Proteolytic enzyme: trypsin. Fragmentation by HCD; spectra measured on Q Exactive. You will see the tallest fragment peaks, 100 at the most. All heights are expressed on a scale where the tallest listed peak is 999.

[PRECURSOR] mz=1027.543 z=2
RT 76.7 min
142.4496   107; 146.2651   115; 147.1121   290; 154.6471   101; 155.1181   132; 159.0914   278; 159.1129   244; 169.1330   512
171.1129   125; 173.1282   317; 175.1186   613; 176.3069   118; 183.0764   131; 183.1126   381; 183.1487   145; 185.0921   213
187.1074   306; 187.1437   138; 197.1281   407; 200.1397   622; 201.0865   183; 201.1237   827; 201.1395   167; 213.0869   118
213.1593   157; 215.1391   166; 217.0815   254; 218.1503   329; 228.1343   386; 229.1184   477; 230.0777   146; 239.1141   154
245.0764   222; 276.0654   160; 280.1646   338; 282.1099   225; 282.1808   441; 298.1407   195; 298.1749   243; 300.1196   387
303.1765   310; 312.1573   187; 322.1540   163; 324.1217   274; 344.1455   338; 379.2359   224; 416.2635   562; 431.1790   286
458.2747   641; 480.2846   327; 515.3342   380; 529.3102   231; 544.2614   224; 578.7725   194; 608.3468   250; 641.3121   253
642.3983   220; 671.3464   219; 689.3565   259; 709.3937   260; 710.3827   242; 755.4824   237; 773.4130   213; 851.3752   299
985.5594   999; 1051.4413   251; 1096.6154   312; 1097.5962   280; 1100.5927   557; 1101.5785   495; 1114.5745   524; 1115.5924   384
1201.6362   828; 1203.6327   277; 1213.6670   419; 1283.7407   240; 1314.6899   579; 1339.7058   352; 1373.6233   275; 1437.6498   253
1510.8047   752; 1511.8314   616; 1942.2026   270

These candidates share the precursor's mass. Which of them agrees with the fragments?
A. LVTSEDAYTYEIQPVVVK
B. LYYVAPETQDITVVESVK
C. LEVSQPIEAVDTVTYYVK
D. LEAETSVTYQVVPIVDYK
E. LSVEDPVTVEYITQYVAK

Candidate E.

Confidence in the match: highly likely, 90%
Ions assigned: y1 = 147.1121, y2 = 218.1503, y4 = 480.2846, y5 = 608.3468, y6 = 709.3937, y9 = 1114.5745, y10 = 1213.6670, y11 = 1314.6899, y13 = 1510.8047, b2 = 201.1237, b5 = 544.2614, b6 = 641.3121, y2-H2O = 200.1397, b2-H2O = 183.1126, b3-H2O = 282.1808, a2 = 173.1282, int(PVT-H2O) = 280.1646, int(PVT) = 298.1749, int(DPV) = 312.1573, int(VED) = 344.1455, int(SVED) = 431.1790